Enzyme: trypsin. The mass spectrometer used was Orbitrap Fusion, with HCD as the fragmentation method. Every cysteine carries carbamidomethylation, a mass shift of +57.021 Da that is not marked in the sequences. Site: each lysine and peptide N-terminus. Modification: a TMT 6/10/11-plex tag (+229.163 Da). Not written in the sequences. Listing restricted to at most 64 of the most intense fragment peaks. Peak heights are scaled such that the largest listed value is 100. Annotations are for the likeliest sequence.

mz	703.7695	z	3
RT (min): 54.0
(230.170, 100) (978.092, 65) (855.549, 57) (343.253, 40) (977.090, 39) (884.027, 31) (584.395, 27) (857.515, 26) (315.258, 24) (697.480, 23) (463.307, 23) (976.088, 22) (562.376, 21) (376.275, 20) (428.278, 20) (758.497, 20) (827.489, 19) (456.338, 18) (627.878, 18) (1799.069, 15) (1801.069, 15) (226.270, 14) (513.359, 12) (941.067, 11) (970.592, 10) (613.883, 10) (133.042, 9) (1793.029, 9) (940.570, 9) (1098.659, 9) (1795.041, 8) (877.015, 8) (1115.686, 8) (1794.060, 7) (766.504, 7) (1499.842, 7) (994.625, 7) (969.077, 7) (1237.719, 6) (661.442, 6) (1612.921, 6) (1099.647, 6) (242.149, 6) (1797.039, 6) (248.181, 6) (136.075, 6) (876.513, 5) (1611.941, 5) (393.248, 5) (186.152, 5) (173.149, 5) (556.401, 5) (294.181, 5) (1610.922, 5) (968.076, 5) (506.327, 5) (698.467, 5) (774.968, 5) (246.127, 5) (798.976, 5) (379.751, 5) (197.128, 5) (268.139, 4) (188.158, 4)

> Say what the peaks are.
133.042 is C(cam) immonium; 197.128 is int PV; 230.170 is intact tag; 242.149 is int LQ; 294.181 is int PPV; 315.258 is a(1); 343.253 is b(1); 376.275 is y(1); 379.751 is y(5)^2; 393.248 is int PPVV; 428.278 is y(6)^2; 456.338 is b(2); 463.307 is y(2); 506.327 is y(7)^2; 513.359 is b(3); 556.401 is a(4); 562.376 is y(3); 584.395 is b(4); 627.878 is b(9)^2; 661.442 is y(4); 697.480 is b(5); 758.497 is y(5); 798.976 is y(12)^2; 827.489 is y(13)^2; 855.549 is y(6); 857.515 is b(6); 884.027 is y(14)^2; 970.592 is b(7); 994.625 is y(7)-17; 1098.659 is b(8); 1237.719 is b(9)-17

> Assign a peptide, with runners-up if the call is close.
LLGALCLQRPPVVSK - firm

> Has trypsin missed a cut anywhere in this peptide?
No.

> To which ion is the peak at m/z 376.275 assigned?
It is y(1) at m/z 376.275: the last residue (K), charge 1+.

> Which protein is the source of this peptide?
Large ribosomal subunit protein mL46 (MRPL46, Q9H2W6), residues 47 to 61.